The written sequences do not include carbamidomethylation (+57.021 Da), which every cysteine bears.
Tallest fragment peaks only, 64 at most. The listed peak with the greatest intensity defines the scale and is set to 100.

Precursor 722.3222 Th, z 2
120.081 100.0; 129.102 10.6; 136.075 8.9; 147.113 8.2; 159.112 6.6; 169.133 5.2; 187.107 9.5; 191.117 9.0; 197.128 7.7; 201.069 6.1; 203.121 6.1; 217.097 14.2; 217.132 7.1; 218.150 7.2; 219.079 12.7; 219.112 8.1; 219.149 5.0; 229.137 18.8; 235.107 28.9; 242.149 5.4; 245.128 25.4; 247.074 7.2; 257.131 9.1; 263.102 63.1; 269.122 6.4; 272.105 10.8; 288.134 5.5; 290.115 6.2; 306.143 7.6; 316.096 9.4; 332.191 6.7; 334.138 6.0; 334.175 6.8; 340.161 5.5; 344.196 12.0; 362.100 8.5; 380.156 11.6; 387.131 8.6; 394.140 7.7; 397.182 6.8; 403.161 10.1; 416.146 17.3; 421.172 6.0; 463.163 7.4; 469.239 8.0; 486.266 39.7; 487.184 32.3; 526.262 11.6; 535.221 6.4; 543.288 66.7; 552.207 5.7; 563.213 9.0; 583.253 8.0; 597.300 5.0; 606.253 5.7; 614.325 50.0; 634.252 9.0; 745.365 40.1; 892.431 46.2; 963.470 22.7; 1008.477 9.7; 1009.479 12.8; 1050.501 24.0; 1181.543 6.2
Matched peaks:
120.08 → F immonium
129.10 → y1-H2O
147.11 → y1
191.12 → AF-CO internal
201.07 → MS-H2O internal
218.15 → y2
219.08 → MS internal
219.11 → AF internal
235.11 → a2
247.07 → DM internal
263.10 → b2
269.12 → PGN internal
272.11 → MSA-H2O internal
288.13 → SAF-H2O internal
290.12 → MSA internal
306.14 → SAF internal
332.19 → y3
340.16 → PGNA internal
394.14 → b3
463.16 → b4-H2O
469.24 → y5-NH3
486.27 → y5
526.26 → y6-NH3
543.29 → y6
552.21 → b5
597.30 → y7-NH3
614.33 → y7
745.37 → y8
892.43 → y9
963.47 → y10
1050.50 → y11
1181.54 → y12
Possible identities:
#1 FDMSAFMAGPGNAK: very high, 99%
Modified residues: none
Formula: C63H94N16O19S2
Mass error: -1.7 ppm
Intensity explained: 67%
From protein: Dystroglycan 1 (DAG1, Q14118)
Order taken from the database: F1-D2, P10-G11

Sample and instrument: Taxon: Homo sapiens. Urine ultrafiltration separating proteins (retentate, digested) from endogenous peptides (filtrate); each fractionated into pooled fractions (3-5, 6, 7-9); LC-MS/MS on Q Exactive, duplicate injections. Fragmentation was done with HCD.